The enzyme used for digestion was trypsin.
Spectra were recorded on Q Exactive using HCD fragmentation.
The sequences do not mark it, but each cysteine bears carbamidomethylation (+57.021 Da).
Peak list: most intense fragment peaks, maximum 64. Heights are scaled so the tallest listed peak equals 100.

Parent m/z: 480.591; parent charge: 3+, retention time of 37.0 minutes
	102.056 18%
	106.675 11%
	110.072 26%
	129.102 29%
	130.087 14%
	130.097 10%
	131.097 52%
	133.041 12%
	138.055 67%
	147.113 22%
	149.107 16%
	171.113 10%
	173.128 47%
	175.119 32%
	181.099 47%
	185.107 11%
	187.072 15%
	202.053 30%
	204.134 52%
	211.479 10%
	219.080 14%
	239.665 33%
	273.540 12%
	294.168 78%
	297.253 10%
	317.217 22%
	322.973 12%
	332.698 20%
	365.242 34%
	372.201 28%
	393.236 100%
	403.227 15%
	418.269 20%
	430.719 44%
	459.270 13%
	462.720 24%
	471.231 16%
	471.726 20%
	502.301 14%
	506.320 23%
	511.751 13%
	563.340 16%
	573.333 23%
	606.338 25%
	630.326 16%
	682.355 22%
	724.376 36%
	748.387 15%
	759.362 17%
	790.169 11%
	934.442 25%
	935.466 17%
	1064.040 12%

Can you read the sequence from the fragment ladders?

The precursor's neutral mass is 1438.751 Da, given m/z 480.591 and charge 3+.

y series, C-terminal residue first, counted from water plus a proton (19.018):
y1 147.113: +128.095 = K
y2 204.134: +57.021 = G
y3 317.217: +113.083 = L/I
y4 418.269: +101.052 = T
y(n) 748.387: +330.118 = a gap (residues unknown)
y(n) 934.442: +186.055 = a gap (could be A + D, or E + G, in either order)
What is left from the last y ion to MH+: 505.32 = a gap (residues unknown)

Start at 1.007 (a proton) and follow the b series from the N-terminus:
b2 294.168: +293.161 = a gap (could be H + R, in either order)
b3 393.236: +99.068 = V
b4 506.320: +113.084 = L/I
b5 563.340: +57.020 = G

The complement of y 748.387 lies 129.04 from b 563.340: E

That gives <gap 293.161>VLGE<gap 330.118>TLGK; these steps do not settle the rest. Each L may be isoleucine.

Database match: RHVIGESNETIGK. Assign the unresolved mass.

- RH: calculated 293.160, observed 293.161
- SNE: calculated 330.118, observed 330.118
The whole peptide comes to 1438.753 Da, against 1438.751 measured.

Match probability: 99%
Matched peaks:
102.056,immonium E
110.072,immonium H
129.102,y1-H2O
130.087,y1-NH3
147.113,y1
204.134,y2
294.168,b2
317.217,y3
365.242,a3
393.236,b3
418.269,y4
506.320,b4
511.751,b9++
563.340,b5
748.387,y7
934.442,y9